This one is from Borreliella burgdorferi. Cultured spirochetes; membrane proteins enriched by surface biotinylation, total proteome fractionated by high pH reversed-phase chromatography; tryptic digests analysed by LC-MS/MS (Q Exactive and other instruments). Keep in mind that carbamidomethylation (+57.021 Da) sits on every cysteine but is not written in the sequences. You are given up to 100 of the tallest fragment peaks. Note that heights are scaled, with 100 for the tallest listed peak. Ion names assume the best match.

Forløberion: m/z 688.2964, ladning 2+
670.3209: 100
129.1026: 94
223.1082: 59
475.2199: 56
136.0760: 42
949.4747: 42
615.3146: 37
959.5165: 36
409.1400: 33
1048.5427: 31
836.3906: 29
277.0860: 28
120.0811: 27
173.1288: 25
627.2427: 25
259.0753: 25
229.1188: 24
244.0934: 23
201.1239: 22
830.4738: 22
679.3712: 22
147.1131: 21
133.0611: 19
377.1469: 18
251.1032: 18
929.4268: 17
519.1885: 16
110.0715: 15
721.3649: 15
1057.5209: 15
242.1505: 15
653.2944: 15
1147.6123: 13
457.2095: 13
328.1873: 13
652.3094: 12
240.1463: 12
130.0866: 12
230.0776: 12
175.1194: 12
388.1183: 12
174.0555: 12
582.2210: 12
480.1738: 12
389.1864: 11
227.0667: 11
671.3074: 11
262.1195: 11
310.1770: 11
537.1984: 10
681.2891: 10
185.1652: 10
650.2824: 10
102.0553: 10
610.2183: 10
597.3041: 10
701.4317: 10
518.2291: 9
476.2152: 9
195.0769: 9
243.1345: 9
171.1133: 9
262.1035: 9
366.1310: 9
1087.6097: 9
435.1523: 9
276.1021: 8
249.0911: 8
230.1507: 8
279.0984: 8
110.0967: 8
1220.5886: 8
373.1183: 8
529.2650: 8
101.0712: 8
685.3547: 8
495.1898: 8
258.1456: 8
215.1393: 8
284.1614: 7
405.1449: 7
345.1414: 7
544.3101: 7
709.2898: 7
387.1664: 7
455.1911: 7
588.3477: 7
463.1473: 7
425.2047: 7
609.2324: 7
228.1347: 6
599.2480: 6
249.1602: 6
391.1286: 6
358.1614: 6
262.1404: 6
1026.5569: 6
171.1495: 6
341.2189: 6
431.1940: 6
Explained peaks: [(223.1082, "a2"), (136.0760, "imm(Y)"), (409.1400, "y3"), (120.0811, "imm(F)"), (627.2427, "b5"), (244.0934, "y2-H2O"), (133.0611, "y1"), (377.1469, "internal DNF"), (251.1032, "b2"), (519.1885, "y4-H2O"), (480.1738, "b4"), (389.1864, "internal LQM(ox)"), (537.1984, "y4"), (650.2824, "y5"), (102.0553, "imm(E)"), (610.2183, "b5-NH3"), (518.2291, "internal LQM(ox)E"), (476.2152, "internal DNFV"), (262.1035, "y2"), (366.1310, "b3"), (101.0712, "imm(Q)"), (685.3547, "y6-CH4SO"), (405.1449, "internal QM(ox)E"), (345.1414, "y3-CH4SO"), (709.2898, "b6-NH3"), (463.1473, "b4-NH3"), (609.2324, "b5-H2O"), (599.2480, "a5"), (391.1286, "y3-H2O"), (341.2189, "internal VLQ")]
Putative peptide: SYDNFVLQM(ox)EN
Probability: 99%
PTMs: oxidation on M9
Chemical formula: C59H86N14O22S
Error: +1.5 ppm
Cleavages seen: 9 of 10
Precursor neutral mass: 1374.578 Da